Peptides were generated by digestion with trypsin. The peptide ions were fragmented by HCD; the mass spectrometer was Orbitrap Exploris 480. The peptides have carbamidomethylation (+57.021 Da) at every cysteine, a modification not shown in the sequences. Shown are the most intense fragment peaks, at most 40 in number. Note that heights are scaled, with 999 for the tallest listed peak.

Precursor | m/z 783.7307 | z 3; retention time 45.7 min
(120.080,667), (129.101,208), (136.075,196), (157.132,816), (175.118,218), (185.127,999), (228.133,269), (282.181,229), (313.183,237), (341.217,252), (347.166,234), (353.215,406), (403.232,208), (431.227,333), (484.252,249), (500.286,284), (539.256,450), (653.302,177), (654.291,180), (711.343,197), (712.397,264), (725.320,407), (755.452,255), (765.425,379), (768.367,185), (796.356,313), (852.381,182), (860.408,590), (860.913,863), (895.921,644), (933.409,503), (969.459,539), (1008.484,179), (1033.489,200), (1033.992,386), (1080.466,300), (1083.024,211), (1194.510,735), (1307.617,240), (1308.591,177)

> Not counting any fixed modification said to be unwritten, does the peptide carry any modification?
No, none.

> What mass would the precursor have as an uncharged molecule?
2348.170 Da, where the mass equals 3 times (m/z − 1.00728).

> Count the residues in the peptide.
Its length is 23 residues.

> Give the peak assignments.
Imm-F: 120.080
Imm-Y: 136.075
a2+: 157.132
y1+: 175.118
b2+: 185.127
internal-NL: 228.133
b4+: 341.217
internal-GAFA: 347.166
y5+: 539.256
y6+: 654.291
y7+: 725.320
y8+: 796.356
y16++: 860.408
y16++ isotope: 860.913
y17++: 895.921
y9+: 933.409
y18++: 969.459
y20++: 1033.489
y20++ isotope: 1033.992
y10+: 1080.466
y21++: 1083.024
y11+: 1194.510
y12+: 1307.617

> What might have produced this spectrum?
  ALVGAFAGQNLINFHAADGSGYR - secure

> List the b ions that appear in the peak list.
b2 and b4.

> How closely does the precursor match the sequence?
Error +1.7 ppm vs. calculated m/z 783.7293.

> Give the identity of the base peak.
Peak m/z 185.127 -> b2+: the first 2 residues (AL), charge 1+.

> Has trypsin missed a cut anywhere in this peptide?
Missed cleavages: none.